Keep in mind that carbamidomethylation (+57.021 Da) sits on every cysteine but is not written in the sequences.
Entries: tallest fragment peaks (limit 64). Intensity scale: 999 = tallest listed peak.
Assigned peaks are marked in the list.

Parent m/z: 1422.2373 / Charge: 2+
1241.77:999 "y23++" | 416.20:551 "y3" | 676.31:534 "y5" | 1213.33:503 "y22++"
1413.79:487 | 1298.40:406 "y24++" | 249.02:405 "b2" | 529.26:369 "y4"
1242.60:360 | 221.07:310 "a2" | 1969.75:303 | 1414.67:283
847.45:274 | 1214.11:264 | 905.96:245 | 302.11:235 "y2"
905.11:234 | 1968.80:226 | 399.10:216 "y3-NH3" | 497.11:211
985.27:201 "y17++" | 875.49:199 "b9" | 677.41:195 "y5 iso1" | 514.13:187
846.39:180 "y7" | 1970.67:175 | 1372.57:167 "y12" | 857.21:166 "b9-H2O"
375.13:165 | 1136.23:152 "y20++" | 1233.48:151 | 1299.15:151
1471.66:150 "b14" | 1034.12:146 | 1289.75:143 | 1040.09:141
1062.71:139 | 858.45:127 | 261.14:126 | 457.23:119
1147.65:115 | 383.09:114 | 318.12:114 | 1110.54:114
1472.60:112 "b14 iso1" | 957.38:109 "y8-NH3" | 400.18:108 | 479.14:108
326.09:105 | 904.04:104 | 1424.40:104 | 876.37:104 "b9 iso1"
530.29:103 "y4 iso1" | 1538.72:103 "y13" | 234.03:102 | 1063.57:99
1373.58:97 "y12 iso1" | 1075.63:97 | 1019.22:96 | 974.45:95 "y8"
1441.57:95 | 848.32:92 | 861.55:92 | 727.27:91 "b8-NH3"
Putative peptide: TFIGPGGNMPGYLR[Label:13C(6)15N(4)]PETAQGIFLNFK[Label:13C(6)15N(2)] - 99%
PTMs: a heavy SILAC label on R14 and a heavy SILAC label on K26 | Calculated monoisotopic mass: 2842.4595 Da | Mass error: +0.2 ppm | Matched intensity: 52% | Protein: Glycine--tRNA ligase (GARS1, P41250) | Taxon: Homo sapiens | Neutral mass: 2842.460 Da | Order not fixed by the main ion series: T1-F2, P5-G6, G7-M9, P10-L13, P15-A18, G20-I21, F25-K26

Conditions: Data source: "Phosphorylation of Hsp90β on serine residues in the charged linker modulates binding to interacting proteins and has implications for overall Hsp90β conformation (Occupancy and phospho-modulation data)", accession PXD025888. Sample species: Homo sapiens. Instrument = Orbitrap Fusion. Fragment m/z values are accurate only to about 0.5.